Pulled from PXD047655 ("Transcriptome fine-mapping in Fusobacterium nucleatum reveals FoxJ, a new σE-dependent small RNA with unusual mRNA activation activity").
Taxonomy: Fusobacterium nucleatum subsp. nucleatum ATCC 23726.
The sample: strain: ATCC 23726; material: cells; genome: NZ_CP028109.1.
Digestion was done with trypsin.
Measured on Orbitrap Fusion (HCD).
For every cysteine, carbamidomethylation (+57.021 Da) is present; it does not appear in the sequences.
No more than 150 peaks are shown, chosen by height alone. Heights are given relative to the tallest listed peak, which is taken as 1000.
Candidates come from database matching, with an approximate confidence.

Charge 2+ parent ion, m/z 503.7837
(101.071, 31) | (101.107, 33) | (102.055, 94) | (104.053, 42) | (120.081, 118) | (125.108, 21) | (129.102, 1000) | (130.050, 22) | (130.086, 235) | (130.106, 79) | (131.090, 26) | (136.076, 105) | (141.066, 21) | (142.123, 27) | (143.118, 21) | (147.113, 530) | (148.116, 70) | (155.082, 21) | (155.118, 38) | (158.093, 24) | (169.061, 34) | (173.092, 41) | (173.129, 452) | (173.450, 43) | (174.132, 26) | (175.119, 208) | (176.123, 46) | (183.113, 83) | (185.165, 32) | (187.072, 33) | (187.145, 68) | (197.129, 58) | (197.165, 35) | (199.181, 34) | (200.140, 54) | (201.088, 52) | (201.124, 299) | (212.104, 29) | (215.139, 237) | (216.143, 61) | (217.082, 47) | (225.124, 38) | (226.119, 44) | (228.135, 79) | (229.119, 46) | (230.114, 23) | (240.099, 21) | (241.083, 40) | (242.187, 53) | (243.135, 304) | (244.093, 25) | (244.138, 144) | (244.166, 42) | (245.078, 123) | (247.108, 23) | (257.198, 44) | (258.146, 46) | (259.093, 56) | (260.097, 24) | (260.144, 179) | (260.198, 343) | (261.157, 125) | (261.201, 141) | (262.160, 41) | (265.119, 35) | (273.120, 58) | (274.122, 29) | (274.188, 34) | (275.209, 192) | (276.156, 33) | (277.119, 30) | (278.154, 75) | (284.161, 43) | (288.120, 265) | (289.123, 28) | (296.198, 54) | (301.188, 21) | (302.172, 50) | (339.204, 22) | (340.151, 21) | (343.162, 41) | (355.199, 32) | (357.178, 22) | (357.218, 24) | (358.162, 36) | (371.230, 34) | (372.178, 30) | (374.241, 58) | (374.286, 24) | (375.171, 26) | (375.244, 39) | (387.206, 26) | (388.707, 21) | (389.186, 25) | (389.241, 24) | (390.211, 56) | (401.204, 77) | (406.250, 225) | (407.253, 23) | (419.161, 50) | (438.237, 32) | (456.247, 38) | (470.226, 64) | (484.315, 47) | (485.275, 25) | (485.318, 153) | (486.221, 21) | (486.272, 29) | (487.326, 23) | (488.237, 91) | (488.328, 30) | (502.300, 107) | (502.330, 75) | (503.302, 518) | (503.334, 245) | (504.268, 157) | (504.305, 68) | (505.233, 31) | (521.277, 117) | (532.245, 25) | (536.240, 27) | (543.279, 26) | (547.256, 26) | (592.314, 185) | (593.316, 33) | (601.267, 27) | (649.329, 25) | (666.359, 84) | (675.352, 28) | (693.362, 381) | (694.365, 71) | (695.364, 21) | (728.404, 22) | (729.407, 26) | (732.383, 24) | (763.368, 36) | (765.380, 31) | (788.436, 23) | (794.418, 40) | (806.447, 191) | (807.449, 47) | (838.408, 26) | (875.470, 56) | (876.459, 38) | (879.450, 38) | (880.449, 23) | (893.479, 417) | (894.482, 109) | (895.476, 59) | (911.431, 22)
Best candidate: ISLTADMKK (very high, 99%)
Modified residues: none
Mass error: -0.0 ppm
Intensity explained: 46%
Backbone bonds with an ion: 8 of 8
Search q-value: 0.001
Organism: Fusobacterium nucleatum
Observed mass: 1005.553 Da
Marked peaks:
imm(K)	101.107
imm(M)	104.053
y1-18	129.102
y1-17	130.086
y1-18 13C	130.106
y1-17 13C	131.090
y1	147.113
y1 13C	148.116
a2	173.129
a2 13C	174.132
b2-18	183.113
b2	201.124
y2-18	257.198
y2	275.209
int. SLT-18	284.161
int. TAD	288.120
int. TAD 13C	289.123
b3-18	296.198
int. SLT	302.172
int. DMK	375.171
int. LTAD	401.204
y3	406.250
y3 13C	407.253
int. TADM	419.161
y8-18^2	438.237
y4	521.277
y5	592.314
y5 13C	593.316
y6-18	675.352
y6	693.362
y6 13C	694.365
y6 13C2	695.364
y7-18	788.436
y7	806.447
y7 13C	807.449
y8-18	875.470
y8-17	876.459
y8	893.479
y8 13C	894.482